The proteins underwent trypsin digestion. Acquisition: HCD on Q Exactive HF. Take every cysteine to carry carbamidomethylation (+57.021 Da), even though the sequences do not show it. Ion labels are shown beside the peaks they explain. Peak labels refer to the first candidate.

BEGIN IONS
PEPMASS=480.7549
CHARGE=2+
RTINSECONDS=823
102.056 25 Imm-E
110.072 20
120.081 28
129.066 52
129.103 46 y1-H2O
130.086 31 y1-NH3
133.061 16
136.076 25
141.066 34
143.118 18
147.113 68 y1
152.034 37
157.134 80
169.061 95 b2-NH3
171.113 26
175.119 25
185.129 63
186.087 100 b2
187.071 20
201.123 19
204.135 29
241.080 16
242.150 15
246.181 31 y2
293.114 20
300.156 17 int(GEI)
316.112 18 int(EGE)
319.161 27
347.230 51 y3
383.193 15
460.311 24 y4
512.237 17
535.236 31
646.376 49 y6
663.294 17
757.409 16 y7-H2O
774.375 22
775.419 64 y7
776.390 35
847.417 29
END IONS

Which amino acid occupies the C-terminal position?
Lysine (K).

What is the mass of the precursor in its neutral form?
959.495 Da, i.e. (m/z − 1.00728) × 2.

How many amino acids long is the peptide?
A total of 9 residues.

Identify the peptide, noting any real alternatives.
GQEGEITVK
Probability: 0.99
Not ruled out: -

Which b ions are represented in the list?
b2.